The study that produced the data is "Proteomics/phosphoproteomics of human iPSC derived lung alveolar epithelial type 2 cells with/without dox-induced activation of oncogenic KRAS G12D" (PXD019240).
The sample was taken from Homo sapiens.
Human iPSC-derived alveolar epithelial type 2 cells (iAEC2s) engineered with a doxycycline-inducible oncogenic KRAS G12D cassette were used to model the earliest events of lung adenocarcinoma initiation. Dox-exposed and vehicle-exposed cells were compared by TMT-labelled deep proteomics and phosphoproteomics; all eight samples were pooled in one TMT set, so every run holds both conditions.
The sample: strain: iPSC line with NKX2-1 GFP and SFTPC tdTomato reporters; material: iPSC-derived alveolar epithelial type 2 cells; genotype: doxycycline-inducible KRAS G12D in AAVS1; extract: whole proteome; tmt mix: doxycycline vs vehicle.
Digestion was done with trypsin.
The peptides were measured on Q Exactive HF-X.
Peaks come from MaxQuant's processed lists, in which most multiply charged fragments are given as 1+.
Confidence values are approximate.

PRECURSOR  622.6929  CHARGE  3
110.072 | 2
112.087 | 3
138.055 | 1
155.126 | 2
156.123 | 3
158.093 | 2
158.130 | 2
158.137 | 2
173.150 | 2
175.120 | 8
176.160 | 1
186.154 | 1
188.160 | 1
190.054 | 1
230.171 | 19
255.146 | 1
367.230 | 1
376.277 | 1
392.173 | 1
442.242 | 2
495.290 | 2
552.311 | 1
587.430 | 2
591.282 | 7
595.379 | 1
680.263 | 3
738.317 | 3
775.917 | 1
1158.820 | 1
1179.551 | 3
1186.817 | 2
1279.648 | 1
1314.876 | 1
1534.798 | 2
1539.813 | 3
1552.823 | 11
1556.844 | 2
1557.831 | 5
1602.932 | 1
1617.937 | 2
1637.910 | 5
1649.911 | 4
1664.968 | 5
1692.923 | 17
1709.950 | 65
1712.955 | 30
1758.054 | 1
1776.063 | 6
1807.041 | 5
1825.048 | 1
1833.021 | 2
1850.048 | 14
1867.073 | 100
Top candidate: (+229.16)-K(+229.16)LK(+229.16)EQC(+57.02)GC(+57.02)R, fairly confident, 90%
PTMs: a TMT 6/10/11-plex tag on the N-terminus, a TMT 6/10/11-plex tag on K1, a TMT 6/10/11-plex tag on K3, carbamidomethylation on C6 and carbamidomethylation on C8 | Explained intensity: 12% | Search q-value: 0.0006 | Protein: UDP-glucose 4-epimerase (GALE, Q14376)
Ions assigned:
y(1) +R 175.120
y(3) +GC(+57.02) 392.173
y(5) +QC(+57.02) 680.263
y(8) +LK(+229.16)E 1279.648
b(1) +(+229.16)-K(+229.16) 587.430
b(4) +LK(+229.16)E 1186.817
b(5) +Q 1314.876
y(1)-NH3 158.093
a(4) 1158.820
imm. R-NH3 112.087
cleaved tag 230.171